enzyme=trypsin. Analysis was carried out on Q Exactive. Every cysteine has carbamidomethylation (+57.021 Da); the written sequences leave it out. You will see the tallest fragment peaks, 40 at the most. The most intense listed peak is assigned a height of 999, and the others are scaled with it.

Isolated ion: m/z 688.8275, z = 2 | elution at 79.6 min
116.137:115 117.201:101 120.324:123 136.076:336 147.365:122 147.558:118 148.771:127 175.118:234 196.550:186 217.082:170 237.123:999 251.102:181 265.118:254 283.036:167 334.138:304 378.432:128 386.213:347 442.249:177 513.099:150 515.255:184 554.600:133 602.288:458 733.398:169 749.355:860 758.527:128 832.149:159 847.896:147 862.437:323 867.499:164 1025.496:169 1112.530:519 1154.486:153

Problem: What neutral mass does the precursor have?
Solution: That works out to 1375.640 Da: (m/z − 1.00728) × 2.

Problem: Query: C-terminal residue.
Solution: Arginine, R.

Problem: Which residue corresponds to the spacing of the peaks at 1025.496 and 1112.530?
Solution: The interval measures 87.034 and matches serine (S), residue mass 87.032.

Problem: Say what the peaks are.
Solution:
237.123  a2
749.355  y6
1112.530  y9
602.288  y5
386.213  y3
136.076  immonium Y
862.437  y7
334.138  b3-H2O
265.118  b2
175.118  y1
515.255  y4
251.102  int YS
217.082  int SE
1025.496  y8

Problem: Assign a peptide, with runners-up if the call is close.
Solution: TYSYLFSEPNR (prob. 99%)

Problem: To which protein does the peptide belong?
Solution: Carboxylic ester hydrolase (cel, A0A0N9BEB3), residues 429 to 439.

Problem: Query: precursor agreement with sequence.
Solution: m/z calculated: 688.8277. Resulting error: -0.3 ppm.

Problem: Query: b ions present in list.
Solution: b2.